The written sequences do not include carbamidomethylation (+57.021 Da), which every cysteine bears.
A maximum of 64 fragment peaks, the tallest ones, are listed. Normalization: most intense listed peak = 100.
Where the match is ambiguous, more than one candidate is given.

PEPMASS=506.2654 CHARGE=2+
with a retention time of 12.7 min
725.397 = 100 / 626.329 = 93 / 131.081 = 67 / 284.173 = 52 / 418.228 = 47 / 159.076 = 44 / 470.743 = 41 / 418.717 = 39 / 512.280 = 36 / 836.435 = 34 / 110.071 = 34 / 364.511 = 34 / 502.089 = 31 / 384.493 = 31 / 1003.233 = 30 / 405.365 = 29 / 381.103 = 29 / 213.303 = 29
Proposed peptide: ASQVNVEHK
Assignment confidence: high, 99%
Modified residues: none; Formula: C42H70N14O15; Intensity explained: 73%; Taxon: Hypsibius exemplaris
Assignments: 110.071 Imm-H; 131.081 a2; 159.076 b2; 284.173 y2; 418.228 y7-H2O++; 418.717 y7-NH3++; 470.743 y8++; 512.280 y4; 626.329 y5; 725.397 y6; 836.435 y7-NH3

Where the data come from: Species listed for the study: Ramazzottius varieornatus and Hypsibius exemplaris. The sample: material: storage cells; treatment: starved 48 h. Proteins were cut into peptides with trypsin. Fragmentation: HCD; instrument: Orbitrap Exploris 480.